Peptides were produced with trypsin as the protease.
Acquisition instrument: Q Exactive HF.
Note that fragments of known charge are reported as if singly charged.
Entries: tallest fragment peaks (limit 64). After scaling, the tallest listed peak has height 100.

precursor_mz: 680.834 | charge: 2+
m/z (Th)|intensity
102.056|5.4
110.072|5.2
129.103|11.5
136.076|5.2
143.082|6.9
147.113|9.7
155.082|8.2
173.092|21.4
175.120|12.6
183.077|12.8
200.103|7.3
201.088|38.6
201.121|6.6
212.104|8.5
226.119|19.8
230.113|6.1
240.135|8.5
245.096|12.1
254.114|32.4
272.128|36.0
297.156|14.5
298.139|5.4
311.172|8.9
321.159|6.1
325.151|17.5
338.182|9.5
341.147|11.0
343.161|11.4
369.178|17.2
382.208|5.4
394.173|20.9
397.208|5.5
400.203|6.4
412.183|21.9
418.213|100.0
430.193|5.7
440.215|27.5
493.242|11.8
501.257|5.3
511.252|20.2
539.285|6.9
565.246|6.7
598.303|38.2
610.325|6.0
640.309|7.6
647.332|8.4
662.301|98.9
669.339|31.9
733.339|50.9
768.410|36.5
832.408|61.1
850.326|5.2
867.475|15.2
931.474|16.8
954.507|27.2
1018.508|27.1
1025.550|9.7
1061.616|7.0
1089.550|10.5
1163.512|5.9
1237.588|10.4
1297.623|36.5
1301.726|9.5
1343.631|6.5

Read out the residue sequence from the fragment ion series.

Charge 2+ and m/z 680.834 put the neutral mass of the precursor at 1359.653 Da.

y series, read from the C-terminus, starting from water plus a proton (19.018):
y1 147.113: +128.095 = K
y(n) 321.159: +174.046 = maybe S + S
y(n) 418.213: +97.054 = P
y(n) 565.246: +147.033 = M(+15.99)
y(n) 662.301: +97.055 = P
y(n) 733.339: +71.038 = A
y(n) 832.408: +99.069 = V
y(n) 931.474: +99.066 = V
y(n) 1018.508: +87.034 = S
y(n) 1089.550: +71.042 = A
How far from the last y ion to MH+? 271.11 = a gap consistent with D + R

The b ladder begins at 1.007 (a proton) and is read from the N-terminus:
b2 201.088: +200.081 = a gap consistent with A + E
b3 272.128: +71.040 = A
b4 343.161: +71.033 = A
b5 430.193: +87.032 = S

The steps fix <200.081>AASVVAPM[Oxidation]P<174.046>K, where a mass stands for residues that they leave open.

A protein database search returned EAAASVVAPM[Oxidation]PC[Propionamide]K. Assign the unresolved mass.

Gap 200.081 -> EA (200.080)
Gap 174.046 -> C[Propionamide] (174.046)
Its calculated mass is 1359.653 Da, and the precursor gives 1359.653.

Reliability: high
Marked peaks: 418.213 = y3; 662.301 = y5; 832.408 = y7; 733.339 = y6; 201.088 = b2; 598.303 = y5-CH4SO; 768.410 = y7-CH4SO; 272.128 = b3; 254.114 = b3-H2O; 669.339 = y6-CH4SO; 954.507 = y9-CH4SO; 1018.508 = y9; 412.183 = b5-H2O; 173.092 = a2; 511.252 = b6-H2O; 325.151 = b4-H2O; 931.474 = y8; 867.475 = y8-CH4SO; 183.077 = b2-H2O; 245.096 = int PM[Oxidation]; 129.103 = y1-H2O; 343.161 = b4; 1089.550 = y10; 1025.550 = y10-CH4SO; 147.113 = y1; 212.104 = int AAS-H2O; 143.082 = int AA; 565.246 = y4; 400.203 = y3-H2O; 230.113 = int AAS; 321.159 = y2; 610.325 = b7-H2O; 430.193 = b5; 102.056 = a1